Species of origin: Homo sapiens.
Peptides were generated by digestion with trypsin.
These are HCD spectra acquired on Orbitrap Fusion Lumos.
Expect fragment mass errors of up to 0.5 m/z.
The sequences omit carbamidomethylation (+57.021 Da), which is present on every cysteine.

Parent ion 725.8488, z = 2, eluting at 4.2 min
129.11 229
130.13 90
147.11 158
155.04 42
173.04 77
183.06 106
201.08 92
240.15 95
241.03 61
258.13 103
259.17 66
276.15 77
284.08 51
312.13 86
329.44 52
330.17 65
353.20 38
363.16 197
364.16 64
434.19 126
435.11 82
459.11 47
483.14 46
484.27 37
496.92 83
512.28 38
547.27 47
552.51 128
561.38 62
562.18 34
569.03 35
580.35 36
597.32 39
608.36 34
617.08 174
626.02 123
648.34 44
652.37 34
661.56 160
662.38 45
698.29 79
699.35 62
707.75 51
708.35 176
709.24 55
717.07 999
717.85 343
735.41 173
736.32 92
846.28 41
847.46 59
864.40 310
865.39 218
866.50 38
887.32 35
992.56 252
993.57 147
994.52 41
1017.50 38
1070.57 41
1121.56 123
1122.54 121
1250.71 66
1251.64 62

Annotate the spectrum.
147.11  y1 +K
276.15  y2 +E
363.16  y3 +S
434.19  y4 +A
547.27  y5 +L
648.34  y6 +T
735.41  y7 +S
864.40  y8 +E
992.56  y9 +K
496.92  y9²⁺
1121.56  y10 +E
561.38  y10²⁺
1250.71  y11 +E
626.02  y11²⁺
661.56  y12²⁺ +A
201.08  b2 +EA
330.17  b3 +E
459.11  b4 +E
1017.50  b9
129.11  y1-H2O
258.13  y2-H2O
847.46  y8-NH3
552.51  y10-H2O²⁺
183.06  b2-H2O
312.13  b3-H2O
698.29  b6-H2O
887.32  b8-NH3
1070.57  b10-H2O
173.04  a2
717.07  precursor-H2O²⁺
364.16  y3 M+1
736.32  y7 M+1
865.39  y8 M+1
993.57  y9 M+1
1251.64  y11 M+1

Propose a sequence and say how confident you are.
EAEEKESTLASEK
Estimated confidence: high

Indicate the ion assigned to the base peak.
The ion precursor-H2O²⁺ gives the peak at m/z 717.07; it corresponds to the whole peptide after loss of water.

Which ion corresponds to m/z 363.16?
At m/z 363.16: y3, corresponding to the last 3 residues (SEK), charge 1+.